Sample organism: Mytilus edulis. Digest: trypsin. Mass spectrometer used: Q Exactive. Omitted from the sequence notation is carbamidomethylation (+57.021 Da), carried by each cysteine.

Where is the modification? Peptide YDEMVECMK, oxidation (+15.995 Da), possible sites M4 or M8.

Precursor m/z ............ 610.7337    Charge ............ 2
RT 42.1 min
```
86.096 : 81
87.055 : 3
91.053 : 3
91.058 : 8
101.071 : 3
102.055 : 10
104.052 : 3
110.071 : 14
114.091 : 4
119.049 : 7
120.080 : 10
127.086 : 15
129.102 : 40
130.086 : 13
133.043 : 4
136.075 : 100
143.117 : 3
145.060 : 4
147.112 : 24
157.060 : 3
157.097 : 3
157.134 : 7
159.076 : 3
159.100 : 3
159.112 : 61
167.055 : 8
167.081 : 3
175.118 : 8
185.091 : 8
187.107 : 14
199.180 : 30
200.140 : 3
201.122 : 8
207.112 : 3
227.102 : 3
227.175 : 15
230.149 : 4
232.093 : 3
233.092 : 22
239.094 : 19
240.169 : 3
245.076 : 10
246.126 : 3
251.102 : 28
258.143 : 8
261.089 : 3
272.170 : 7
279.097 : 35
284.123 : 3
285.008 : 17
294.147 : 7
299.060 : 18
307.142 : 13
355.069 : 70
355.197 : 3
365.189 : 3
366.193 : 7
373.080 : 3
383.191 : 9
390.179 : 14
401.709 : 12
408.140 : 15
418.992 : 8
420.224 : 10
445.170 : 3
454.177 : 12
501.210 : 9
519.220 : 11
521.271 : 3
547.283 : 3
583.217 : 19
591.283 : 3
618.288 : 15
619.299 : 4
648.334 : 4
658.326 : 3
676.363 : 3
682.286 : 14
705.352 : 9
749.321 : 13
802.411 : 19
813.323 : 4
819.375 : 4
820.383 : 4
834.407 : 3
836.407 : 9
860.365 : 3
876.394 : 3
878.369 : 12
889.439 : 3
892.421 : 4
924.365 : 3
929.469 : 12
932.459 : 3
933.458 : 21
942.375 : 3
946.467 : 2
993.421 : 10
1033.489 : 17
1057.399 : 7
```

M8 accounts for y3 at 454.177, y4 at 583.217 and y5 at 682.286, which M4 cannot do. site: M8 | peptide: YDEMVECM(ox)K.

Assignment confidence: firm, 99%
Ion assignments:
  102.055 imm E
  104.052 imm M
  129.102 y1-H2O
  130.086 y1-NH3
  133.043 imm C(cam)
  136.075 imm Y
  147.112 y1
  230.149 y2-CH4SO
  251.102 a2
  261.089 b2-H2O
  279.097 b2
  294.147 y2
  390.179 y3-CH4SO
  408.140 b3
  454.177 y3
  519.220 y4-CH4SO
  583.217 y4
  618.288 y5-CH4SO
  682.286 y5
  813.323 y6
  878.369 y7-CH4SO
  924.365 y7-H2O
  942.375 y7
  1057.399 y8
Looks chimeric with: SVSGSPGEVICK, 2+, precursor 610.30. Ions: b2 187.107, y2 307.142, y3 420.224, y5 648.334, y7 802.411, y8 889.439, y9 946.467, y10 1033.489